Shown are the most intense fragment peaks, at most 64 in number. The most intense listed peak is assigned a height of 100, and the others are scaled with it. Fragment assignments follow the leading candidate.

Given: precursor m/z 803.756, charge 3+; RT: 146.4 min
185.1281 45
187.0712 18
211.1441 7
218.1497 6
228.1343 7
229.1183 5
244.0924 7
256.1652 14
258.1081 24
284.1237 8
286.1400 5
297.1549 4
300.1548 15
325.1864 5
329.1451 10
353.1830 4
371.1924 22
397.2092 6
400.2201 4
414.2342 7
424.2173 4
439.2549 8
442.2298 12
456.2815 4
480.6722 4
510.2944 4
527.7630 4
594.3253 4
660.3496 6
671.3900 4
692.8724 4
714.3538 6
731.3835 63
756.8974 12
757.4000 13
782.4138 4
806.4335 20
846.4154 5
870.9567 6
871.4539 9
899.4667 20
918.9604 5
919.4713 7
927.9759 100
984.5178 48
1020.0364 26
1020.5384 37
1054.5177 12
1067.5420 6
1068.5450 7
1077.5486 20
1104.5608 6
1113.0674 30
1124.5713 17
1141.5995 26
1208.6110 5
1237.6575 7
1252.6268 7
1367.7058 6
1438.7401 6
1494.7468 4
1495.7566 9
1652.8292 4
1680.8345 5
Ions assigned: 660.35 = y5, 731.38 = y6 +A, 846.42 = y7 +D, 1141.60 = y10 +PVV, 692.87 = y12^2 +SR, 756.90 = y14^2 +GA, 806.43 = y15^2 +V, 870.96 = y16^2 +E, 899.47 = y17^2 +G, 927.98 = y18^2 +G, 984.52 = y19^2 +L, 1020.04 = y20^2 +A, 1077.55 = y21^2 +D, 1113.07 = y22^2 +A, 185.13 = b2 +AL, 256.17 = b3 +A, 371.19 = b4 +D, 442.23 = b5 +A, 400.22 = y3-17, 714.35 = y6-17, 1124.57 = y10-17, 1367.71 = y12-17, 1438.74 = y13-17, 1495.76 = y14-17, 919.47 = y18-17^2, 1068.55 = y21-18^2, 1104.56 = y22-17^2, 353.18 = b4-18, 424.22 = b5-18, 594.33 = b7-18, 414.23 = a5, 187.07 = int AD, 228.13 = int LGG, 229.12 = int EV, 244.09 = int GGE, 258.11 = int ADA, 286.14 = int GEV, 300.15 = int LAD, 757.40 = y14^2+i, 871.45 = y16^2+i, 1020.54 = y20^2+i
Shortlist:
* ALADALGGEVGASRPVVDAGWLER: 99%
Chemical formula: C105H169N31O34; Matched intensity: 84%; Cleavages seen: 14 of 23; Source protein: Electron transfer flavoprotein, alpha subunit (etfA, Q8KAL5); Protein positions: 204-227; Residues whose order the peaks leave open: A1-L2, G11-A12, S13-R14, P15-V17, G20-R24

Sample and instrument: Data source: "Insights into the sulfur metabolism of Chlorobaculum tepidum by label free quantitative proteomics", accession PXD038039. The sample analysed here came from Chlorobaculum tepidum TLS. Sample details: material: whole cell lysate; time: 40 hours post incubation. Peptides were produced with trypsin as the protease. Fragmentation was done with HCD.